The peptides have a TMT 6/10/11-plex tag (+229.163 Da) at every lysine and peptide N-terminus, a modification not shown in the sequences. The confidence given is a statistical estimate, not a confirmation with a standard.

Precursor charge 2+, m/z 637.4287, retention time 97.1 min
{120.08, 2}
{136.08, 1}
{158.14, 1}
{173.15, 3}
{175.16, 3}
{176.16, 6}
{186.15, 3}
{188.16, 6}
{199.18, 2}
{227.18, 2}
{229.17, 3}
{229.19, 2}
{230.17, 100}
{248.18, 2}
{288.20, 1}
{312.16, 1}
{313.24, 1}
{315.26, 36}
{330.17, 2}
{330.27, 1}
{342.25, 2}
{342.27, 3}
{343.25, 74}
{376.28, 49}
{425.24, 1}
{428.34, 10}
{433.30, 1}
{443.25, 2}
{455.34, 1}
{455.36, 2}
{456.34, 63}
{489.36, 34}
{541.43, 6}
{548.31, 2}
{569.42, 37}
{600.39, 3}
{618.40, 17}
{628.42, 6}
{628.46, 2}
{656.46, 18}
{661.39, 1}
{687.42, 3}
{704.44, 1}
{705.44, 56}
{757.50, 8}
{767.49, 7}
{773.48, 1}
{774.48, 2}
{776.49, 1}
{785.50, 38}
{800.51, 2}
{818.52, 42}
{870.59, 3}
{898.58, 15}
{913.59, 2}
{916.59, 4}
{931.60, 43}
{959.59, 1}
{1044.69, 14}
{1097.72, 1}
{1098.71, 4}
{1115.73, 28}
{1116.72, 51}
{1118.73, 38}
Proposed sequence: LLLSEIK (more likely than not, 75%); else LLISEIK (less likely, 20%)
Matched peaks for the leading candidate: 199.18 is LL-CO internal, 227.18 is LL internal, 230.17 is cleaved tag, 312.16 is LSE-H2O internal, 315.26 is a(1), 330.17 is LSE internal, 343.25 is b(1), 376.28 is y(1), 428.34 is a(2), 443.25 is LLSE internal, 456.34 is b(2), 489.36 is y(2), 541.43 is a(3), 569.42 is b(3), 600.39 is y(3)-H2O, 618.40 is y(3), 628.42 is precursor-H2O 2+, 628.46 is a(4), 656.46 is b(4), 687.42 is y(4)-H2O, 705.44 is y(4), 757.50 is a(5), 767.49 is b(5)-H2O, 785.50 is b(5), 800.51 is y(5)-H2O, 818.52 is y(5), 870.59 is a(6), 898.58 is b(6), 913.59 is y(6)-H2O, 931.60 is y(6)

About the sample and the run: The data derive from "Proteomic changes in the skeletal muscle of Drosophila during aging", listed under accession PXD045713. The sample under study is from Drosophila melanogaster. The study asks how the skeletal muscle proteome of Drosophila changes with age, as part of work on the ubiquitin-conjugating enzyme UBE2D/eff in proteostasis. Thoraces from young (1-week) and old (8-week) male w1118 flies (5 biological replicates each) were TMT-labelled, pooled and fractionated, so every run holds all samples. Conditions of this sample: run type: fraction series; strain: w1118; material: thorax (skeletal muscle), male; mixed conditions: age 1 week and 8 weeks; fraction: 13. Digested with trypsin. Spectra from Orbitrap Fusion, fragmentation method HCD.